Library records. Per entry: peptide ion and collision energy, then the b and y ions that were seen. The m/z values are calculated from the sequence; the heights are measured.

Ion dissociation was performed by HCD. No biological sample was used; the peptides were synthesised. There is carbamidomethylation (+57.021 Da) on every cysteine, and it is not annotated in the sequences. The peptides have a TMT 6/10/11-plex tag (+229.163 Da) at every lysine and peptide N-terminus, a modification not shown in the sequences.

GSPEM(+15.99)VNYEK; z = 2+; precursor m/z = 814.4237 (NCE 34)
287.1917  1% = b1; 374.2237  4% = b2; 376.2757  3% = y1; 505.3183  1% = y2; 600.3190  1% = b4; 668.3817  1% = y3; 782.4246  100% = y4

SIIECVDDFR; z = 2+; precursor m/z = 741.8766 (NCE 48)
175.1190  35% = y1; 317.2022  41% = b1; 322.1874  100% = y2; 430.2863  30% = b2; 437.2143  11% = y3; 543.3704  16% = b3; 552.2413  1% = y4; 672.4130  15% = b4
811.3403  2% = y6; 832.4436  4% = b5; 940.3829  1% = y7; 1046.5389  2% = b7

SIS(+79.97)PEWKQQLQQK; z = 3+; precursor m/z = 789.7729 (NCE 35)
317.2022  59% = b1; 376.2757  100% = y1; 430.2863  37% = b2; 504.3343  42% = y2; 632.3929  34% = y3; 679.9296  20% = y7 2+; 745.4769  36% = y4; 772.9693  48% = y8 2+
873.5355  22% = y5; 886.0170  98% = y10 2+; 1001.5941  16% = y6

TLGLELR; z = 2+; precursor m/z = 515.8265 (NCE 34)
175.1190  36% = y1; 288.2030  100% = y2; 331.2179  10% = b1; 444.3019  5% = b2; 501.3234  11% = b3; 587.3511  3% = y5; 614.4075  11% = b4; 700.4352  4% = y6
743.4501  37% = b5; 856.5341  5% = b6

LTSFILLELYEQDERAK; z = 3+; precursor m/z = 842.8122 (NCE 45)
302.2106  9% = y3 2+; 343.2543  48% = b1; 366.7319  29% = y4 2+; 376.2757  54% = y1; 444.3019  25% = b2; 447.3128  38% = y2; 488.2747  5% = y6 2+; 531.3340  54% = b3
603.4139  12% = y3; 678.4024  100% = b4; 690.8697  4% = y9 2+; 732.4565  49% = y4; 791.4865  91% = b5; 811.9330  3% = y11 2+; 904.5705  53% = b6; 975.5421  9% = y6
1017.6546  13% = b7; 1104.5847  9% = y7; 1146.6971  12% = b8; 1267.6479  13% = y8; 1380.7321  11% = y9; 1509.7747  6% = y10; 1622.8588  8% = y11; 1735.9427  3% = y12